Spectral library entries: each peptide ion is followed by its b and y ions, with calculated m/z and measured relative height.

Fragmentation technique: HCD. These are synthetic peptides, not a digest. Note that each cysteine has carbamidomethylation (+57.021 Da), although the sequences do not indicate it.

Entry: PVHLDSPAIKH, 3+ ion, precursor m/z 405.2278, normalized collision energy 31
156.077/1.00 (y1); 197.128/0.04 (b2); 281.653/0.19 (b5^2); 283.176/0.22 (y5^2); 284.172/0.12 (y2); 325.169/0.06 (b6^2); 326.692/0.05 (y6^2); 334.187/0.14 (b3); 373.695/0.02 (b7^2); 397.256/0.07 (y3)
440.748/0.02 (y8^2); 447.271/0.02 (b4); 468.293/0.13 (y4); 509.277/0.10 (y9^2); 562.298/0.08 (b5); 565.346/0.10 (y5); 649.330/0.12 (b6); 652.378/0.05 (y6); 767.405/0.04 (y7); 880.489/0.02 (y8)

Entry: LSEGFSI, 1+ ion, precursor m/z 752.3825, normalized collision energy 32
132.102/0.08 (y1); 201.123/0.71 (b2); 219.134/1.00 (y2); 330.166/0.11 (b3); 366.202/0.19 (y3); 387.187/0.56 (b4); 423.224/0.07 (y4); 534.256/0.34 (b5); 552.266/0.13 (y5); 621.288/0.19 (b6)
639.298/0.12 (y6)

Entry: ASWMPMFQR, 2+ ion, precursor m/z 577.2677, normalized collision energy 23
159.076/0.02 (b2); 175.119/0.02 (y1); 303.178/0.01 (y2); 339.673/0.05 (y5^2); 345.156/0.26 (b3); 450.246/0.02 (y3); 476.196/0.09 (b4); 498.233/0.10 (y7^2); 541.749/0.01 (y8^2); 581.286/0.02 (y4)
678.339/1.00 (y5); 809.380/0.18 (y6); 995.459/0.04 (y7)

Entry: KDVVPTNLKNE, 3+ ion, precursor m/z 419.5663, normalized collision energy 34
148.060/0.26 (y1); 244.129/0.35 (b2); 262.103/0.16 (y2); 343.198/0.50 (b3); 390.198/0.36 (y3); 408.217/0.11 (y7^2); 442.266/1.00 (b4); 503.282/0.16 (y4); 539.319/0.07 (b5); 617.325/0.15 (y5)
640.366/0.03 (b6); 718.373/0.04 (y6); 754.409/0.03 (b7)